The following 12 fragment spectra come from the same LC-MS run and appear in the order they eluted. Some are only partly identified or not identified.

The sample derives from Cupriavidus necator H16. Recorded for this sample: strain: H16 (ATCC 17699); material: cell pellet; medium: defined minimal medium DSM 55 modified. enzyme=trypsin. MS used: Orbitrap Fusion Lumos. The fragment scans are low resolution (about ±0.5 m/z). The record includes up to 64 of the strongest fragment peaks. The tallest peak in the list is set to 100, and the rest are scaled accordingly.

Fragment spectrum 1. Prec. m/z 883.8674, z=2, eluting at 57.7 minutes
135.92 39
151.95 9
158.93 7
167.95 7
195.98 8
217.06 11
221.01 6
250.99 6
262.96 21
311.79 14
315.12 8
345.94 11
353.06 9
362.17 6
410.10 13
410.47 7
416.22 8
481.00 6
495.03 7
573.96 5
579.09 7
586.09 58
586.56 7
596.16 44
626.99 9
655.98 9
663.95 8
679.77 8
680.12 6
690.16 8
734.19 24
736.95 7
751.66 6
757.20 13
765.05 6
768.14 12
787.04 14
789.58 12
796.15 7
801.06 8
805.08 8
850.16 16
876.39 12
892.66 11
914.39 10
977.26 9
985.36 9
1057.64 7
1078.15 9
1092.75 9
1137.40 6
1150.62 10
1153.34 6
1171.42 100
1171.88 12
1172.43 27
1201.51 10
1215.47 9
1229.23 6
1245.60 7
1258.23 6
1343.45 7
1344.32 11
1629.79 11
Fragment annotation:
- y7, 734.19
- y9 +QD, 977.26
- y11 +PP, 1171.42
- y11 2+, 586.09
- y13 2+ +AD, 679.77
- b2 +M(ox)D, 262.96
- b3 +F, 410.10
- b4 +A, 481.00
- b5 +D, 596.16
- y8-H2O 2+, 416.22
- y11-H2O, 1153.34
- b5-NH3, 579.09
Proposed peptide: M(ox)DFADPPQDSASNAER
Estimated probability: 0.90
Alternative assignments: none found

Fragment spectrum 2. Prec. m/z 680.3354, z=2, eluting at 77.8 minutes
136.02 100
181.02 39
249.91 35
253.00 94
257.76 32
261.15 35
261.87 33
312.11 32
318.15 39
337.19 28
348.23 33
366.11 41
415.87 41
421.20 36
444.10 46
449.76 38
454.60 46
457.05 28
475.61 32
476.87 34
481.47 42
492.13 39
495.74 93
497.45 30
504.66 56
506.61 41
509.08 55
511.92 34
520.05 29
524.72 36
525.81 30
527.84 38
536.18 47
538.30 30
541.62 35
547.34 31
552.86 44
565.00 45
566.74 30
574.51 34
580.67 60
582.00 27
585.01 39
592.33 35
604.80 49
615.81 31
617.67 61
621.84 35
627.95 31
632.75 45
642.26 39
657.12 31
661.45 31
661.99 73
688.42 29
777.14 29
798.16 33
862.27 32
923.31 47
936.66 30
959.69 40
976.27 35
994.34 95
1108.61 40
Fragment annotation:
- y6, 661.45
- y8 +FD, 923.31
- y9 +A, 994.34
- y9 2+, 497.45
- b2 +HD, 253.00
- b3 +L, 366.11
- b8 2+, 457.05
Proposed peptide: HDLAFDTISNAR
Estimated probability: 0.90
Alternative assignments: none found

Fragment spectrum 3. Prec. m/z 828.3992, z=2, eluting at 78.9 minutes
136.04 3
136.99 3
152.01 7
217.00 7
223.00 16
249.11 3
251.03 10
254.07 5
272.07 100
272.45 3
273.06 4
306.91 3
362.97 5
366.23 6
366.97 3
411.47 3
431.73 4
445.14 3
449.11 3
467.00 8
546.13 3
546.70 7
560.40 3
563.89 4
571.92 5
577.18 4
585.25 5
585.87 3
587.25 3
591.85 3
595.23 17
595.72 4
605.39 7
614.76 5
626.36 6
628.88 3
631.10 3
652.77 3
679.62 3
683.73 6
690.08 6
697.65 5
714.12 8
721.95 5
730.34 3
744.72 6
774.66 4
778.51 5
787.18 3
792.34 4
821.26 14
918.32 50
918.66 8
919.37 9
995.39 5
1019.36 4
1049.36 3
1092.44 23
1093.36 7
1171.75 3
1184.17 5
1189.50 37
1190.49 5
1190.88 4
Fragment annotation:
- y2 +PR, 272.07
- y5 +PTD, 585.25
- y6 +E, 714.12
- y9 +PAL, 995.39
- y10 +P, 1092.44
- y10 2+, 546.70
- y11 +P, 1189.50
- y11 2+, 595.23
- b2 +SY, 251.03
- b4 +DT, 467.00
- y2-H2O, 254.07
- b4-H2O, 449.11
- b5-H2O, 546.13
- a2, 223.00
- Y immonium, 136.04
- y10 iso1, 1093.36
- y11 iso1, 1190.49
Proposed peptide: SYDTPPPALEPTDPR
Estimated probability: 0.99
Alternative assignments: none found

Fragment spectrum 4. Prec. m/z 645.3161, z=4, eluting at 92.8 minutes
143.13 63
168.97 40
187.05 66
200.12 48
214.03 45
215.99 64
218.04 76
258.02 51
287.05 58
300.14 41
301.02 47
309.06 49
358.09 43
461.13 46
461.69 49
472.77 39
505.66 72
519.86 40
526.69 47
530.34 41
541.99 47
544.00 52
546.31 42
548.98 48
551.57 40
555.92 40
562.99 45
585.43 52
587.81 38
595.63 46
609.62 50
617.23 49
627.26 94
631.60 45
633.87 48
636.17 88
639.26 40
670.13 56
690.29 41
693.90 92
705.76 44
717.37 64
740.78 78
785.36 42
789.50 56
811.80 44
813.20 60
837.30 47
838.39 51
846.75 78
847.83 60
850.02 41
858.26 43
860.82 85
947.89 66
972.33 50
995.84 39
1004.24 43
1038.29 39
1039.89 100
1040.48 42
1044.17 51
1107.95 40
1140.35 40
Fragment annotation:
- y2 +AK, 218.04
- y9, 837.30
- y15 2+, 740.78
- y22 2+, 1039.89
- b2 +AA, 143.13
- b3 +A, 214.03
- b4 +S, 301.02
- b5 +G, 358.09
- y17 2+ or b28 3+, 811.80
Proposed peptide: AAASGAAADLSAAADKAKAEAGSAM(ox)ADAK
Estimated probability: 0.99
Alternative assignments: none found

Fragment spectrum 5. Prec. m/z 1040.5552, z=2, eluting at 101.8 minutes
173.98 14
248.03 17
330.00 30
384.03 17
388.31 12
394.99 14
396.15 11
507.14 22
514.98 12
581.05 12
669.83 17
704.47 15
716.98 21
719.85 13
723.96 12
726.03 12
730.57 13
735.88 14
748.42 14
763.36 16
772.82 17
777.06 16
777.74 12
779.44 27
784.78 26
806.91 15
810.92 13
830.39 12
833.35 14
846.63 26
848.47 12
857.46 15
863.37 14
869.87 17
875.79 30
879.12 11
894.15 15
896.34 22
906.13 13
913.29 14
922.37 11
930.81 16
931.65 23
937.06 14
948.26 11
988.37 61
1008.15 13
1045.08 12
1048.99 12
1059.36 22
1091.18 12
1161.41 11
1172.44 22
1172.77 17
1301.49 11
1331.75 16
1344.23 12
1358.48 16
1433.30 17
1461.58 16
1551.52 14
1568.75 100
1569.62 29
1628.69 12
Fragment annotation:
- y7, 763.36
- y10 +PGA, 988.37
- y11 +A, 1059.36
- y12 +L, 1172.44
- y13 +E, 1301.49
- y14 +G, 1358.48
- y16 +PL, 1568.75
- y16 2+, 784.78
- b4, 384.03
- b8, 779.44
- b7-H2O, 704.47
- y16 iso1, 1569.62
Proposed peptide: VGVQQPLGELAPGATVTTDAR
Estimated probability: 0.90
Alternative assignments: none found

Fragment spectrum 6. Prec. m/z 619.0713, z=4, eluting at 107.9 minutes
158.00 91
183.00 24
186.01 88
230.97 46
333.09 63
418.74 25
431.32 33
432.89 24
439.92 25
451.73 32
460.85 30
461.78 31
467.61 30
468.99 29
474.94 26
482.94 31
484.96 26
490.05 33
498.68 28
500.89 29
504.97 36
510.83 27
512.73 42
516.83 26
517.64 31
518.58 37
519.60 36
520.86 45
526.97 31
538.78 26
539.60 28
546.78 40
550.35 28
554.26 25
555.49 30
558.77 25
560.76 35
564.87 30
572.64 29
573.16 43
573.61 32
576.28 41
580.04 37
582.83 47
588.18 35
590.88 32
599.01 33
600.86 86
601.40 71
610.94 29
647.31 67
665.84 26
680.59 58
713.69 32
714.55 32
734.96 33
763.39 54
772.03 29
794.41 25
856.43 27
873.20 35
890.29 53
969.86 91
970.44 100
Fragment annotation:
- y7, 794.41
- y17 2+, 970.44
- y17 3+, 647.31
- b2 +NA, 186.01
- b3 +F, 333.09
- b11 2+, 580.04
- a2, 158.00
Proposed peptide: NAFTTPIGKVEYDDKGDLKSFK
Estimated probability: 0.90
Alternative assignments: none found

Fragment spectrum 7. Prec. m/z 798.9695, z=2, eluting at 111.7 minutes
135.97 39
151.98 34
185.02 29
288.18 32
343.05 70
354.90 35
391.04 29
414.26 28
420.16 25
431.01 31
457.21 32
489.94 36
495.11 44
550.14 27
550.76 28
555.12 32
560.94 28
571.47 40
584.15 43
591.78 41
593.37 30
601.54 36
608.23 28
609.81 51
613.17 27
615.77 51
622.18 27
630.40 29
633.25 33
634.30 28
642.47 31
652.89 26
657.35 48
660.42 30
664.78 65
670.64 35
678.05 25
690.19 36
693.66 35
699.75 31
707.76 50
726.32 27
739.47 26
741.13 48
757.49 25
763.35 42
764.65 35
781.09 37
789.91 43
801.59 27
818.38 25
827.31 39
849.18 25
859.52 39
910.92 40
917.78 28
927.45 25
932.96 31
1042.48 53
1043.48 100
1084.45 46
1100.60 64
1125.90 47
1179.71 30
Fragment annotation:
- y2 +IR, 288.18
- y5 +IAV, 571.47
- y10, 1042.48
- y11 2+ +G, 550.76
- y13 2+ +TL, 657.35
- y9-H2O, 927.45
- a2, 185.02
- precursor-H2O 2+, 789.91
Proposed peptide: IVATLGPASTDIAVIR
Estimated probability: 0.90
Alternative assignments: none found

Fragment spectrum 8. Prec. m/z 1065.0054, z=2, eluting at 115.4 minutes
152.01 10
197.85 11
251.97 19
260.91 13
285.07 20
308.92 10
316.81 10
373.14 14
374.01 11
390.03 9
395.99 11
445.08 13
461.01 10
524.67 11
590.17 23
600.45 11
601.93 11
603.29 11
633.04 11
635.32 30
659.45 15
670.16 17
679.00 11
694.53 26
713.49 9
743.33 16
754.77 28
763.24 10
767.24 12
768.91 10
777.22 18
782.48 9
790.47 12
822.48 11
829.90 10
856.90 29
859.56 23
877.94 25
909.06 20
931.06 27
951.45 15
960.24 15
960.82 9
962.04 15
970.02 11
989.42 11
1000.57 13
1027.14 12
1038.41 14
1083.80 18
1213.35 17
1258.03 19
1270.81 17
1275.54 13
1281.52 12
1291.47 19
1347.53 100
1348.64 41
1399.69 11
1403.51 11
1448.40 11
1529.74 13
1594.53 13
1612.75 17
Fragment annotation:
- y4, 445.08
- y8, 859.56
- y12, 1347.53
- b5, 635.32
- b6 +M(ox), 782.48
- y12 iso1, 1348.64
Proposed peptide: IFQM(ox)VM(ox)PFDEATLEAAQR
Estimated probability: 0.90
Alternative assignments: none found

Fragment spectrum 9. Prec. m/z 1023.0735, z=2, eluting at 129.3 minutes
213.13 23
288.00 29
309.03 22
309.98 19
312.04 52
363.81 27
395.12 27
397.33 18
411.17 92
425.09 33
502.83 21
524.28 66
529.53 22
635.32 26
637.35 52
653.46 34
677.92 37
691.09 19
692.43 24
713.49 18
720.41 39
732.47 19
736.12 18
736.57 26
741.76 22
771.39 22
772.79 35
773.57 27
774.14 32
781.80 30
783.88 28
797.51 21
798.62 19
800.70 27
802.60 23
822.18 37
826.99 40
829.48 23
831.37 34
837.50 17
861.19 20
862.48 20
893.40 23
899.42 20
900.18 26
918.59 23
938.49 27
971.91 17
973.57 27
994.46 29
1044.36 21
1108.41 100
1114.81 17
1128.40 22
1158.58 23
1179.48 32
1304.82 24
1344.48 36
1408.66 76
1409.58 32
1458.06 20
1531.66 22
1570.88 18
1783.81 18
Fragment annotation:
- y7, 837.50
- y8 +T, 938.49
- y10 +GL, 1108.41
- y14, 1408.66
- b3 +TPI, 312.04
- b4 +V, 411.17
- b5 +L, 524.28
- b6 +I, 637.35
- b11, 994.46
- y14 iso1, 1409.58
Proposed peptide: TPIVLISGGVGLTPM(ox)VSM(ox)LK
Estimated probability: 0.90
Alternative assignments: none found

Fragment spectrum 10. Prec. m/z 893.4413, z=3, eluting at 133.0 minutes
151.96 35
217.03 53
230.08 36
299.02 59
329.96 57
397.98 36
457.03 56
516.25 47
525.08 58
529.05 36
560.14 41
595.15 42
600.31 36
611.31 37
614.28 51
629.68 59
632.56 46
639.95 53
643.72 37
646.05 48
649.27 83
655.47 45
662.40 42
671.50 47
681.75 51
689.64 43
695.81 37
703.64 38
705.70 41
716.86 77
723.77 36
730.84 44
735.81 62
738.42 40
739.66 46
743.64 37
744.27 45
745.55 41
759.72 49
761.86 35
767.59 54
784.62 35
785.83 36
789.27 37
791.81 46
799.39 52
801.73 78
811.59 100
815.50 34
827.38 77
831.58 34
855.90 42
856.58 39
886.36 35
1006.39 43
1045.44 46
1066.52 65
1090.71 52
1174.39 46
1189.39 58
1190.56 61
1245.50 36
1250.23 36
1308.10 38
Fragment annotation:
- y5, 649.27
- y14 2+, 801.73
- b2 +TQ, 230.08
- b9, 1006.39
- b12 +APA, 1245.50
- b14 2+ +PF, 745.55
- y10 or y21 2+, 1189.39
Proposed peptide: TQAIEFSDNAPAPFPVSQEFQNIK
Estimated probability: 0.90
Alternative assignments: none found

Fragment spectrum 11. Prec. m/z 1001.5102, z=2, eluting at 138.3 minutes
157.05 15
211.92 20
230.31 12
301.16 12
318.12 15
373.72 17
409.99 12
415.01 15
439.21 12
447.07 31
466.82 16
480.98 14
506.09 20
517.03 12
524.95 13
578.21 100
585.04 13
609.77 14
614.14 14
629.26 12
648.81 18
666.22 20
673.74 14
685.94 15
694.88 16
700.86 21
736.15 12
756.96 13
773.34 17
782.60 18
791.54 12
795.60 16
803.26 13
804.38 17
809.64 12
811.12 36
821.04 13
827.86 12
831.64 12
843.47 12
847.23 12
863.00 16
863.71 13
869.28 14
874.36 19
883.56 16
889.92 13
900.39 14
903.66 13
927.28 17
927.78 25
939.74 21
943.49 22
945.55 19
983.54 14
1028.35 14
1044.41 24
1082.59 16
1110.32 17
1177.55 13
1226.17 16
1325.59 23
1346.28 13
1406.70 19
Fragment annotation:
- y3 +GEL, 318.12
- y4 +Y, 480.98
- y5 +P, 578.21
- b9, 869.28
- b13, 1325.59
- b14-H2O, 1406.70
Proposed peptide: LGVDGLGEQTQQVVPYGEL
Estimated probability: 0.90
Alternative assignments: none found

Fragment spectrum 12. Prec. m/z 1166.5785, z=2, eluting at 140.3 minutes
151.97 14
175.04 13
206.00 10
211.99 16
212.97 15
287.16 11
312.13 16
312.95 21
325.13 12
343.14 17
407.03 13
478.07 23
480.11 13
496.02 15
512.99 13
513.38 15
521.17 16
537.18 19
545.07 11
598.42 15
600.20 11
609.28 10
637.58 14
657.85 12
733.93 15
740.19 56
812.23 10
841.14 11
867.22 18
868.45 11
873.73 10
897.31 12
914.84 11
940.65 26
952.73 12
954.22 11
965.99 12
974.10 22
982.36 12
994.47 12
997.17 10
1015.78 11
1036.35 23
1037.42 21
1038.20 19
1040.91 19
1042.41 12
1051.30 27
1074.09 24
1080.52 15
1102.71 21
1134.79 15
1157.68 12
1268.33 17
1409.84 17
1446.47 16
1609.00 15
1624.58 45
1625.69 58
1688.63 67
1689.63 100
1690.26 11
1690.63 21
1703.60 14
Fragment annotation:
- y1 +R, 175.04
- y6, 740.19
- y16, 1688.63
- y21 2+, 1102.71
- b2-H2O, 211.99
- b3-NH3, 312.13
- b5-H2O, 513.38
- precursor-H2O 2+, 1157.68
Proposed peptide: QTVTTLPGSSIFSSADSFAM(ox)IR
Estimated probability: 0.60
Alternative assignments: none found